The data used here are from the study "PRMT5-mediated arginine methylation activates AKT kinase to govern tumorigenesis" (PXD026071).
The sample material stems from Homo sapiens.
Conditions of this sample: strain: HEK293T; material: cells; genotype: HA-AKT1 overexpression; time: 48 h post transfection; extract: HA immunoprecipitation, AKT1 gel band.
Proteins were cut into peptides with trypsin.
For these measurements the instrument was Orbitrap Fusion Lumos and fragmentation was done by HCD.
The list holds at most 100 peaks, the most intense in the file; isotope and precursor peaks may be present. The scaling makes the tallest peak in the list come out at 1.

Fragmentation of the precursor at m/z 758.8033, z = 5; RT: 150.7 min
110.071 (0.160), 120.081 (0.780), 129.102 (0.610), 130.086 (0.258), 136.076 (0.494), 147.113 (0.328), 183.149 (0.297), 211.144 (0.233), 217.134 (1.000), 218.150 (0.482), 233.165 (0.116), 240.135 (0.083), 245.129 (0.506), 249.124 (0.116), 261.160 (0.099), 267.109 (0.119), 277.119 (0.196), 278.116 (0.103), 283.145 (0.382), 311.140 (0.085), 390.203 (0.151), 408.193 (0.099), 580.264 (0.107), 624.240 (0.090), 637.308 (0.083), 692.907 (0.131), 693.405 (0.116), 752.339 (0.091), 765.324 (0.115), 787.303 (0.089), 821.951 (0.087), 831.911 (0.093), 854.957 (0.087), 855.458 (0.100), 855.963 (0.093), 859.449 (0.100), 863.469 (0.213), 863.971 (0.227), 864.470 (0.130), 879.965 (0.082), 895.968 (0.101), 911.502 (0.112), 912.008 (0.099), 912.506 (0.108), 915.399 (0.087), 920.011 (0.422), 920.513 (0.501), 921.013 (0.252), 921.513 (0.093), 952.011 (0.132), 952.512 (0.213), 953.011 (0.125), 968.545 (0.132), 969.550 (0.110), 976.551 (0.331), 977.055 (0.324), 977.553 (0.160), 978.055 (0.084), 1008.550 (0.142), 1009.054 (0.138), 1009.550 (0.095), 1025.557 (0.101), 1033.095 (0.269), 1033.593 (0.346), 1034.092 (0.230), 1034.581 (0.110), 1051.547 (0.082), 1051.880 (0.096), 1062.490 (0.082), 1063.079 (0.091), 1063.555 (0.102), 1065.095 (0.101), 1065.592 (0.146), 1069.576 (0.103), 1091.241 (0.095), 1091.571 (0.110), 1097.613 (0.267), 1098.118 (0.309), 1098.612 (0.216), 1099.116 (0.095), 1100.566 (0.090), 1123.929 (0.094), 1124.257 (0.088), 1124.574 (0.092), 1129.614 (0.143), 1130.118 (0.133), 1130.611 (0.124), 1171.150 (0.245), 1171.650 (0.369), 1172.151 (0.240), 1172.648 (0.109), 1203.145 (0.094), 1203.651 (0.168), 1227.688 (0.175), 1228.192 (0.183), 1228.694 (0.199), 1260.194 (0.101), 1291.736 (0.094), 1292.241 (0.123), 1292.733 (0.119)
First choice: LPFYNQDHEKLFELILM[Oxidation]EEIRFPRTLGPEAK (good, 90%)
PTMs: oxidation on M17; Elemental formula: C175H269N43O49S; Calculated monoisotopic mass: 3788.9600 Da; Precursor error: +5.3 ppm; Intensity explained: 59%; Bond coverage: 11 of 30; Species: Homo sapiens; Order not fixed by the main ion series: L1-P2, F3-L11, L16-M17, I20-F22, P23-E29
Peak annotations:
147.113,y1
218.150,y2
968.545,y9
692.907,y12^2
821.951,y14^2
952.011,y16^2
1008.550,y17^2
1065.095,y18^2
1129.614,y19^2
1203.145,y20^2
211.144,b2
129.102,y1-18
130.086,y1-17
1097.613,y10-18
920.011,y16-64^2
976.551,y17-64^2
1033.095,y18-64^2
1171.150,y20-64^2
183.149,a2
390.203,int. LFE
408.193,int. PFY
765.324,int. PFYNQD
110.071,immonium H
120.081,immonium F
136.076,immonium Y
693.405,y12^2 M+1
920.513,y16-64^2 M+1
921.013,y16-64^2 M+2
921.513,y16-64^2 M+3
952.512,y16^2 M+1
953.011,y16^2 M+2
969.550,y9 M+1
977.055,y17-64^2 M+1
977.553,y17-64^2 M+2
978.055,y17-64^2 M+3
1009.054,y17^2 M+1
1009.550,y17^2 M+2
1033.593,y18-64^2 M+1
1034.092,y18-64^2 M+2
1065.592,y18^2 M+1
1098.612,y10-18 M+1
1130.118,y19^2 M+1
1130.611,y19^2 M+2
1171.650,y20-64^2 M+1
1172.151,y20-64^2 M+2
1172.648,y20-64^2 M+3
1203.651,y20^2 M+1